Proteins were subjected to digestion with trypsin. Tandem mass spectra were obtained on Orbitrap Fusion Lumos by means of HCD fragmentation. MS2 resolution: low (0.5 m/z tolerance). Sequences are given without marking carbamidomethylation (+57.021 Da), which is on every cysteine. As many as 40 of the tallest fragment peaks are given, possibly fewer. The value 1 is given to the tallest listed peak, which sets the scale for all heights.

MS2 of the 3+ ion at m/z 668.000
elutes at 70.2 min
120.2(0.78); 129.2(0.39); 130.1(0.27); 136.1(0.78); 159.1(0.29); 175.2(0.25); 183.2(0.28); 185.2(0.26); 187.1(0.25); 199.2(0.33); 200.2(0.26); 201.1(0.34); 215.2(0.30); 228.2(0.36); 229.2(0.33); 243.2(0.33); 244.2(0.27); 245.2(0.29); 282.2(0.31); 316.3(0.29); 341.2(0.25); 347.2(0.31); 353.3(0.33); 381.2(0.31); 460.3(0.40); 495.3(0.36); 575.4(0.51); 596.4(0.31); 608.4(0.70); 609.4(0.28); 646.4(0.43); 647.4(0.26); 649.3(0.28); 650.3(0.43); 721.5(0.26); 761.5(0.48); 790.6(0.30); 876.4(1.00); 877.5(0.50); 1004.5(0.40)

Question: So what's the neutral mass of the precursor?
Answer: (m/z − 1.00728) × 3 = 2000.978 Da.

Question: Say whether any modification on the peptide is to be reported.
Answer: Yes. Modification(s): cyclisation to pyroglutamate on the N-terminus.

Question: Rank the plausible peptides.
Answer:
1) [Gln->pyro-Glu]-QAVVNLINYQDDADLATR 99%

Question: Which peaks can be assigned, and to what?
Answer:
* 175.2 = y1
* 347.2 = y3
* 460.3 = y4
* 575.4 = y5
* 646.4 = y6
* 761.5 = y7
* 876.4 = y8
* 1004.5 = y9
* 183.2 = b2
* 282.2 = b3
* 381.2 = b4
* 495.3 = b5
* 608.4 = b6
* 721.5 = b7
* 136.1 = immonium Y
* 609.4 = b6 iso1
* 877.5 = y8 iso1

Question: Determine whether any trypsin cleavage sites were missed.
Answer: No, none.

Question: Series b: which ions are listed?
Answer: b2, b3, b4, b5, b6 and b7.